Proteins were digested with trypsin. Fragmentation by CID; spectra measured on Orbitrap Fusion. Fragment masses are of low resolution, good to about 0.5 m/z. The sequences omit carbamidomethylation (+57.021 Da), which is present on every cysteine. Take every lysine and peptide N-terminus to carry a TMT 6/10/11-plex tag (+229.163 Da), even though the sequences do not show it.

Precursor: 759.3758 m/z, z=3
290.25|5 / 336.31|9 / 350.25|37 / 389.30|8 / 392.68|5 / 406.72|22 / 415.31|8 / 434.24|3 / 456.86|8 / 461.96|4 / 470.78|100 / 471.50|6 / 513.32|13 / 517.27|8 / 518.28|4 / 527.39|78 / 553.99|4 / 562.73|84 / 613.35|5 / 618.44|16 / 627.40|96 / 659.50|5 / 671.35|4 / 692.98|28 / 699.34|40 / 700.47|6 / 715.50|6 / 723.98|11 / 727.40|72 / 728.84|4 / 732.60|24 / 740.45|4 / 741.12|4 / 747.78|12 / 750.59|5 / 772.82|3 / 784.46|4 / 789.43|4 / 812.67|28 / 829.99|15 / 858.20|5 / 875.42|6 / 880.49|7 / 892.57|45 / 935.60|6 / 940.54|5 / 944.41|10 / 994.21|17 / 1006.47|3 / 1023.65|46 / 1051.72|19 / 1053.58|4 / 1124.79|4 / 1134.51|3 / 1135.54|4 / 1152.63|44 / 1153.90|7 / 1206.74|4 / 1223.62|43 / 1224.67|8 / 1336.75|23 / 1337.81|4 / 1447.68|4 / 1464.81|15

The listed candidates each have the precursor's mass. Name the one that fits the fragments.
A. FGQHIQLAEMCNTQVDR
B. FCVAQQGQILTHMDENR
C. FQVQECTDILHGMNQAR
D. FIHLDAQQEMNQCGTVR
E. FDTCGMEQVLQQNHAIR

It is A, FGQHIQLAEMCNTQVDR. How many b and y ions match? 32 for A, 2 for B, 4 for C, 4 for D and 3 for E.

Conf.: very strong
Fragment assignments:
y2	290.25
b4++	350.25
y3	389.30
b5++	406.72
b6++	470.78
y4	517.27
b7++	527.39
b8-H2O++	553.99
b8++	562.73
y5	618.44
b9++	627.40
b10++	692.98
y6-NH3	715.50
y12-H2O++	723.98
y6	732.60
y13++	789.43
b5	812.67
b12++	829.99
y14++	858.20
y7-NH3	875.42
b13++	880.49
y7	892.57
b14-H2O++	935.60
b6	940.54
b14++	944.41
b15++	994.21
y8	1023.65
b16++	1051.72
b8	1124.79
y9	1152.63
y10	1223.62
y10 isotope	1224.67
y11	1336.75
y11 isotope	1337.81
y12	1464.81